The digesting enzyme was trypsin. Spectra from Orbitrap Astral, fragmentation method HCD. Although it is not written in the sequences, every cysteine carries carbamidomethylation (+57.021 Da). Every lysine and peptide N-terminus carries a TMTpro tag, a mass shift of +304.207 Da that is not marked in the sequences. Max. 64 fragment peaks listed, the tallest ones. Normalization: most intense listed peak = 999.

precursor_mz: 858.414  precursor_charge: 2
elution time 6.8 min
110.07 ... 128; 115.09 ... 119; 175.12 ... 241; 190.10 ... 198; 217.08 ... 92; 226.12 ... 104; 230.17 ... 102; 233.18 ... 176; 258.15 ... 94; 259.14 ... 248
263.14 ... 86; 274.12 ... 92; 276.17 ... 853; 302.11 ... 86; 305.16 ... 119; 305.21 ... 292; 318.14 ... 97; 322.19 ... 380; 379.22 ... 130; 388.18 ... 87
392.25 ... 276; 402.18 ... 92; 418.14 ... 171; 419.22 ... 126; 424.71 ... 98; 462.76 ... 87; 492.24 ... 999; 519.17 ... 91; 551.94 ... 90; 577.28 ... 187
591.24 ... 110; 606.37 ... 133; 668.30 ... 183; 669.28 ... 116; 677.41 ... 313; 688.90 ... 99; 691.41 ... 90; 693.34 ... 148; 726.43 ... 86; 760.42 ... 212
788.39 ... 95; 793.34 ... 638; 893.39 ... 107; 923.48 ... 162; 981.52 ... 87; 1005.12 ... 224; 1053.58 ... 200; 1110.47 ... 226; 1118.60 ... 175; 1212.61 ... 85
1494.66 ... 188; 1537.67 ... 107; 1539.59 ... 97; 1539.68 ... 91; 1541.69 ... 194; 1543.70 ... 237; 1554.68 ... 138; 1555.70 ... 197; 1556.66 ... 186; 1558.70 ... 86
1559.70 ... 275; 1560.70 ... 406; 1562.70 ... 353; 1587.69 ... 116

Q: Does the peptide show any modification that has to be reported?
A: No, none to report.

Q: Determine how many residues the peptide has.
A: It has 12 residues.

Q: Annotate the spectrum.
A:
  175.12 y1+ +R
  276.17 y2+ +T
  492.24 y4+ +SE
  793.34 y6+ +WD
  392.25 b1+ +S
  606.37 b3+ +TL
  677.41 b4+ +A
  923.48 b6+ +MD
  1541.69 b11+
  258.15 y2-H2O+
  259.14 y2-NH3+
  388.18 y3-NH3+
  305.21 intact tag

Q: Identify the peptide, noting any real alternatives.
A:
* STLAMDWDSETR (confident)

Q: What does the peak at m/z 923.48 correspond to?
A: Ion: b6+. m/z: 923.48. Corresponds to the first 6 residues (STLAMD), charge 1+.

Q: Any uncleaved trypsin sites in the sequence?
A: Zero.

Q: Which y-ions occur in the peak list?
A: y1, y2, y4 and y6.

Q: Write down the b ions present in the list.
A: b1, b3, b4, b6 and b11.